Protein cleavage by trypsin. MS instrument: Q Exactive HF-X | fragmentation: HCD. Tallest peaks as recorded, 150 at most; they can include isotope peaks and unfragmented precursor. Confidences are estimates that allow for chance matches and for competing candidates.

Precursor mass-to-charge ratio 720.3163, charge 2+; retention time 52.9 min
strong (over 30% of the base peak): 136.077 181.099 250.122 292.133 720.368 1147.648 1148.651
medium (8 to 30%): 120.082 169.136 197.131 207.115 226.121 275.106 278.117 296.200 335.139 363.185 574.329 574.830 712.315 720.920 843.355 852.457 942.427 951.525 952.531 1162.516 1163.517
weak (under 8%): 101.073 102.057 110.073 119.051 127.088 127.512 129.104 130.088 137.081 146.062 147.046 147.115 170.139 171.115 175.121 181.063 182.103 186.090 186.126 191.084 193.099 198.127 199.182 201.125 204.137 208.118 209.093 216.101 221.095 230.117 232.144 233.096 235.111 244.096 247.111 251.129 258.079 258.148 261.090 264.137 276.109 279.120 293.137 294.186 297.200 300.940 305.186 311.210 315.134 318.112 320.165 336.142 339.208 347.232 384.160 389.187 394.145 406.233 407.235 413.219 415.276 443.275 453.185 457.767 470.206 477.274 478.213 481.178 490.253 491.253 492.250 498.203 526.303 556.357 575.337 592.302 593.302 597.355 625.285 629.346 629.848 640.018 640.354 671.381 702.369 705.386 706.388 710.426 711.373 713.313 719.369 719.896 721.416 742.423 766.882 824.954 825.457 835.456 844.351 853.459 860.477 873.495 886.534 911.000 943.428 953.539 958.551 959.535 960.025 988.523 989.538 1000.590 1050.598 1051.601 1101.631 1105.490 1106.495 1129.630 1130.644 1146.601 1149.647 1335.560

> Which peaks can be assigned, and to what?
ion	m/z
y1 +R	175.121
y2 +G	232.144
y3 +M	363.185
y4 +D	478.213
y5 +F	625.285
y6 +S	712.315
y7 +M	843.355
y8 +V	942.427
y9 +Y	1105.490
y10 +G	1162.516
b2 +NY	278.117
b3 +G	335.139
b4 +Y	498.203
b2-NH3	261.090
b3-NH3	318.112
b4-NH3	481.178
a2	250.122
a4	470.206
GYV internal	320.165
YGY internal	384.160
FDM internal	394.145
imm(F)	120.082
imm(Y)	136.077
imm(Y) M+1	137.081
b2 M+1	279.120
b3 M+1	336.142
y6 M+1	713.313
y7 M+1	844.351
y8 M+1	943.428
y9 M+1	1106.495
y10 M+1	1163.517

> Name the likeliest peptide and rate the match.
NYGYVMSFDMGR
Confidence: very high
Competing matches: nothing close
Further peaks fit a co-eluting peptide: YQPVVFLDATTGK/2 at m/z 719.89, with y1 147.115, y2 204.137, b2 292.133, y3 305.186, b3 389.187, y4 406.233, y5 477.274, y6 592.302, y7 705.386, y8 852.457, y9 951.525, y10 1050.598, y11 1147.648